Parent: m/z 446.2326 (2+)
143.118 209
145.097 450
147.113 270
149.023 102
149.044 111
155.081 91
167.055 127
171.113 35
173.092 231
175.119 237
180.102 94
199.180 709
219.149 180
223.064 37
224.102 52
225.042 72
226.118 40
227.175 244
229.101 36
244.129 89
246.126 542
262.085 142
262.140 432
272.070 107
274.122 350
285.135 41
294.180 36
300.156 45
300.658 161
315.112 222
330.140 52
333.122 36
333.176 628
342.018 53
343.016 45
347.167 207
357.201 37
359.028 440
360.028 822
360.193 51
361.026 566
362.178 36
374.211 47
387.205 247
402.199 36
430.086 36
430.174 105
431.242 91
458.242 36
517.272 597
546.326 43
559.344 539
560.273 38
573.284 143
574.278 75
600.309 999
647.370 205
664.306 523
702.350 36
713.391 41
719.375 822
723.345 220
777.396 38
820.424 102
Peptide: ATC[Carbamidomethyl]ILADK
Match probability: 50%
Alternatives: ATC[Carbamidomethyl]LLADK [50%]
The I/L forms fit the peaks equally well.
Peak annotations for the leading candidate: 147.11: y1, 262.14: y2, 333.18: y3, 559.34: y5, 719.38: y6, 360.19: y6²⁺, 820.42: y7, 173.09: b2, 333.12: b3, 244.13: y2-H2O, 702.35: y6-NH3, 402.20: y7-NH3²⁺, 155.08: b2-H2O, 315.11: b3-H2O, 145.10: a2, 300.16: int. LAD, 387.21: int. C[Carbamidomethyl]IL, 458.24: int. C[Carbamidomethyl]ILA
Likely also present: LIM[Oxidation]AVGDR, 2+, precursor 445.74. Ions: 175.12: y1, 227.18: b2, 347.17: y3, 374.21: b3, 517.27: y5, 664.31: y6, 777.40: y7

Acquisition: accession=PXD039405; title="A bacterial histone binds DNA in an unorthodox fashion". Proteins were subjected to digestion with trypsin. Ions fragmented via HCD.